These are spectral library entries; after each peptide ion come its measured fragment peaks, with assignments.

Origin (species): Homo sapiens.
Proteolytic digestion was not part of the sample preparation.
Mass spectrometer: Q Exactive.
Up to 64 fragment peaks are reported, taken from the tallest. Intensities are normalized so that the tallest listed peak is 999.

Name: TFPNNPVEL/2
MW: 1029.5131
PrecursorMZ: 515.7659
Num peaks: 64
120.077 234
132.102 357 y1
133.086 45
136.076 67
166.086 79
169.133 147 internal-PV-28
182.082 33
183.150 30
197.129 398 internal-PV
207.113 39
212.103 208 internal-PN
221.128 999 a2
225.124 43
243.134 960 y2-18
247.640 65
249.124 243 b2
261.144 110 y2
298.151 93
309.118 60
311.172 54 internal-NPV
326.144 694 internal-PNN
351.207 42
354.141 36
406.173 119
408.189 60
423.199 156 internal-PNNP
436.182 33
439.255 28 y4-18
440.216 54 internal-NPVE
457.266 197 y4
458.754 30
460.220 44 b4
473.216 52 internal-FPNN
477.246 65
488.217 70
494.272 219
499.276 45
505.241 286
512.219 28
522.268 287 internal-PNNPV
529.243 59
539.223 34
540.211 28
546.274 30
556.249 97 b5-18
557.237 143 b5-17
574.262 545 b5
577.266 28
606.290 47
617.262 36
623.314 36
634.282 109
636.279 34
651.310 207 internal-PNNPVE
653.309 70 b6-18
654.288 127 b6-17
671.315 166 b6
725.357 31
735.344 80
742.392 49 a7
752.372 59 b7-18
753.358 92 b7-17
770.385 60 b7
782.407 134 y7
Est. probability: 99%

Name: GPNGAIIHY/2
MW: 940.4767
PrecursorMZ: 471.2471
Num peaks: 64
120.077 86
127.087 248 a2
129.102 66
132.102 387
136.076 205 imm Y
143.118 96
155.082 118 b2
182.081 57 y1
184.120 78
189.124 75
209.103 47
235.119 123
240.135 48
243.110 48 internal-NGA
251.151 70
252.098 43 b3-17
268.129 53
283.187 49
295.140 50
319.140 483 y2
323.133 47
350.146 45
352.162 121
356.193 53 internal-NGAI
364.237 45 internal-IIH
367.269 45
368.273 327
377.193 64
409.294 85
410.295 999
432.223 122 y3
437.177 59
442.735 65 y8^2+
476.261 43
490.201 59
493.105 93
505.180 83
508.208 107
518.238 53
526.222 53
536.245 175
540.257 105
545.305 88 y4
589.307 57
605.269 60
606.332 89
607.279 46
608.310 58
611.329 48
623.281 62
639.323 75
673.368 155 y6
674.285 189
692.302 493
710.311 285
753.363 49
761.399 44
770.385 99 y7-17
773.353 47
782.386 43
787.414 314 y7
791.375 167
792.369 99
809.382 91
Est. probability: 99%

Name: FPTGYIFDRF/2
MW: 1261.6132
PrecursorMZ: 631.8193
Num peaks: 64
120.077 245
129.102 29
131.070 16
133.086 149
136.062 47
136.076 111 imm Y
152.057 29
155.070 92
166.087 89 y1
171.112 67 internal-PT-28
173.081 30
177.112 64
182.081 27
183.150 22
199.108 46 internal-PT
211.144 26
217.112 20
217.133 130 a2
224.105 25
233.167 21
238.119 31 internal-PTG-18
245.128 70 b2
256.128 21 internal-PTG
277.118 62
304.131 28
322.187 73 y2
329.152 19
331.100 18
331.264 16
337.186 16
346.178 33 b3
375.203 21
391.198 70
409.207 23
419.194 45 internal-PTGY
437.212 31 y3
494.043 25
494.121 33
500.744 22 y8-18^2+
523.296 19
531.309 22
532.285 24 internal-IFDR
538.261 36
540.286 39
558.283 194 y9^2+
584.281 200 y4
587.331 19
651.346 25 a6
679.339 25 b6
697.366 245 y5
703.328 26
770.380 31
817.487 24
860.427 161 y6
868.428 57
871.431 68
917.453 714 y7
1000.485 28 y8-18
1018.495 999 y8
1019.323 18
1028.483 122
1115.560 131 y9
1116.548 57
1262.620 83 precursor
Est. probability: 99%

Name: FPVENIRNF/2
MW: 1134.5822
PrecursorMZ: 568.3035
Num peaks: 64
120.075 553
129.102 181
136.076 142
165.055 116
169.134 577
182.081 295
197.129 312
199.180 94
217.133 592 a2
227.175 43
245.128 590 b2
257.125 58
268.166 128
289.130 44
295.166 166
314.183 50
326.181 47 b3-18
344.196 159 b3
347.716 104
385.218 121
387.239 48
412.045 44
415.234 156
427.267 153
453.247 67
480.292 160
484.287 69
494.772 291 y8^2+
495.284 61
498.304 300
533.096 105
536.346 104
540.350 228
549.314 55 y4
579.361 98
581.338 95
583.390 100
597.372 307
600.312 104
611.387 590
617.343 99
663.361 292 y5
676.414 279
682.464 77
694.427 235
704.380 44
710.456 351
721.427 202
728.407 346
744.403 43
774.382 45 y6-18
779.515 232
792.391 999 y6
807.505 450
813.497 194
819.410 66
823.484 324
841.493 707
891.469 947 y7
926.582 221
954.576 109
971.497 69 y8-17
988.527 269 y8
1135.611 185
Est. probability: 99%